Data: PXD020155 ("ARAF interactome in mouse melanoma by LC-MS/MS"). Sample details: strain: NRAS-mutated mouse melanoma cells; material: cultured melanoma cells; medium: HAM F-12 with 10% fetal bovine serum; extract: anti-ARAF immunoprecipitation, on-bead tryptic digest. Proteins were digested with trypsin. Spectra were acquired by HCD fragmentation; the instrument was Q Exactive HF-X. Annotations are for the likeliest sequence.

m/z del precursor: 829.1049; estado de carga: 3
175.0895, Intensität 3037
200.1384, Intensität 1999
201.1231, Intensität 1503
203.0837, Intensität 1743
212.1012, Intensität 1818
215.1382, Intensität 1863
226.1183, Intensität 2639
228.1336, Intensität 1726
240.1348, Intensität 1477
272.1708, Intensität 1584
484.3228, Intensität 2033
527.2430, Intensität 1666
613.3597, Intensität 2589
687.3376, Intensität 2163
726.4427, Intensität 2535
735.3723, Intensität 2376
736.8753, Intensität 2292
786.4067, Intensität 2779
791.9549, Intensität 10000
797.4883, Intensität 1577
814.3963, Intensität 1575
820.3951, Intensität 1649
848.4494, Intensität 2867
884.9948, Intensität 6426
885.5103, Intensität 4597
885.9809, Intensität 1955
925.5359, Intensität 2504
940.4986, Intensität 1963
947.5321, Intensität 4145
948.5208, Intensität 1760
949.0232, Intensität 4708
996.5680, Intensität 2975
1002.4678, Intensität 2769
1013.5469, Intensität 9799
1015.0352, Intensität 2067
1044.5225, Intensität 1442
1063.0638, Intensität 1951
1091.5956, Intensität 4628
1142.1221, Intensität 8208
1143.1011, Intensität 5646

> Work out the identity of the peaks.
y14++ = 791.9549 | y17++ = 1013.5469 | y20++ = 1142.1221 | y15++ = 884.9948 | y16++ = 949.0232 | y19++ = 1091.5956 | a2 = 175.0895 | y9 = 996.5680 | y5 = 613.3597 | y6 = 726.4427 | y8 = 925.5359 | y4 = 484.3228 | y16-NH3++ = 940.4986 | y18++ = 1063.0638 | b2 = 203.0837 | y2 = 272.1708 | y7 = 797.4883

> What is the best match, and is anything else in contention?
1) AMTGVEQWPYRAVAQALEVIPR, very high

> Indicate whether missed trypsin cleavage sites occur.
1, C-terminal to R11.

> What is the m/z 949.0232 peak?
m/z 949.0232 is due to y16++, that is, the last 16 residues (QWPYRAVAQALEVIPR), charge 2+.

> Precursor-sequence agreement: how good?
Calculation gives m/z 829.1055, hence an error of -0.8 ppm.